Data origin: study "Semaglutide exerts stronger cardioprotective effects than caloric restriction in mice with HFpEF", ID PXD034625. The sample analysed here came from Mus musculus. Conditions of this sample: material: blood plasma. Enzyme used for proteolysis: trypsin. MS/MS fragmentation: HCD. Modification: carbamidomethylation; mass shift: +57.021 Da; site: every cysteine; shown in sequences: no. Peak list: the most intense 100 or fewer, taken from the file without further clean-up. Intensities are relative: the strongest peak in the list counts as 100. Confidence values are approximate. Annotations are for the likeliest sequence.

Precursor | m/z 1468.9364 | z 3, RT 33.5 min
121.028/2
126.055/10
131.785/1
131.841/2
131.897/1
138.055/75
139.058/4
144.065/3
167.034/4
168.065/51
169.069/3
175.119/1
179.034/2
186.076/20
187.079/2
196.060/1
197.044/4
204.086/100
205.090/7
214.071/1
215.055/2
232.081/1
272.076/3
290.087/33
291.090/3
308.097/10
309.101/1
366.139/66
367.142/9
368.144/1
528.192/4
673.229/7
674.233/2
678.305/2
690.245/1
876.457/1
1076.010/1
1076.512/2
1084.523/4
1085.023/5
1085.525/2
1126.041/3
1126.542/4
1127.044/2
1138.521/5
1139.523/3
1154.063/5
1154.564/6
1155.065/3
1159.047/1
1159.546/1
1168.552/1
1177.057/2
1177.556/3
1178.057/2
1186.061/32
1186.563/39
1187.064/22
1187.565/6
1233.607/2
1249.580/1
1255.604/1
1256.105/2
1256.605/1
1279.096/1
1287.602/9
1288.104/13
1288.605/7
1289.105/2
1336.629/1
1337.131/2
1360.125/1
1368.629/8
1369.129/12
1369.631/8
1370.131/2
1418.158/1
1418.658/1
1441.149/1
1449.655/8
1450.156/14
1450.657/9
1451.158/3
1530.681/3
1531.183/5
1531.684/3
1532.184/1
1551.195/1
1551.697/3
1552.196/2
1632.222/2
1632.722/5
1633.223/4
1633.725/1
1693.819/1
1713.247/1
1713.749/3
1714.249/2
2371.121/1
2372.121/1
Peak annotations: no ion series assigned
Ranked matches: unassigned